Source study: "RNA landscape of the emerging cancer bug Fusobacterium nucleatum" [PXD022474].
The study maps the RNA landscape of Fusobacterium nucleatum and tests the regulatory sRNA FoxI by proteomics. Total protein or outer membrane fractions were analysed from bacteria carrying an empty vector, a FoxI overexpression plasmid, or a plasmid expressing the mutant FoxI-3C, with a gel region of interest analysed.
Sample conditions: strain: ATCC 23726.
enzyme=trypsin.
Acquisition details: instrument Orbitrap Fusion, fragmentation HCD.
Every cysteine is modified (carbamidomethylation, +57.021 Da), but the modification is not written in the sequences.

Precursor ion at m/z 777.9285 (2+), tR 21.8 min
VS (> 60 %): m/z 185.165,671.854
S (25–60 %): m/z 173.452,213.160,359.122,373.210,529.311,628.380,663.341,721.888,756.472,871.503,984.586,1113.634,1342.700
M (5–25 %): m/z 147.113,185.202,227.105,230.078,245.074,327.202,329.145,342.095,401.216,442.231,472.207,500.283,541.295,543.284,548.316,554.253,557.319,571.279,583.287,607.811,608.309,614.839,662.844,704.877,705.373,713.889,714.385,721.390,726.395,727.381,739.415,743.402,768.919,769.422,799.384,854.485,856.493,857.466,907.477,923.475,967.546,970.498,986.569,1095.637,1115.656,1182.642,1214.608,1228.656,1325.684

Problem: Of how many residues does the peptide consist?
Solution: Length: 13 residues.

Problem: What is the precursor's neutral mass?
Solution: 1553.842 Da, which is the difference m/z − 1.00728 multiplied by 2.

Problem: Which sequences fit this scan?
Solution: LVNDELDKVRPEK
Confidence: confident, 99%
Lower-ranked matches: none

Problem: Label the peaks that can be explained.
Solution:
147.11: y1
373.21: y3
529.31: y4
628.38: y5
756.47: y6
871.50: y7
984.59: y8
1113.63: y9
557.32: y9^2
1228.66: y10
1342.70: y11
671.85: y11^2
721.39: y12^2
213.16: b2
327.20: b3
442.23: b4
571.28: b5
799.38: b7
1182.64: b10
704.88: b12^2
548.32: y9-18^2
1325.68: y11-17
662.84: y11-18^2
663.34: y11-17^2
554.25: b5-17
185.17: a2
768.92: precursor-18^2
769.42: precursor-17^2
227.11: PE internal
230.08: ND internal
329.15: VND internal
359.12: NDE internal
472.21: NDEL internal
705.37: b12^2 M+1
721.89: y12^2 M+1

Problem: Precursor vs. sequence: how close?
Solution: Theoretical m/z = 777.9279, thus error = +0.7 ppm.

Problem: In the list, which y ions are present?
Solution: y1, y3, y4, y5, y6, y7, y8, y9, y10, y11 and y12.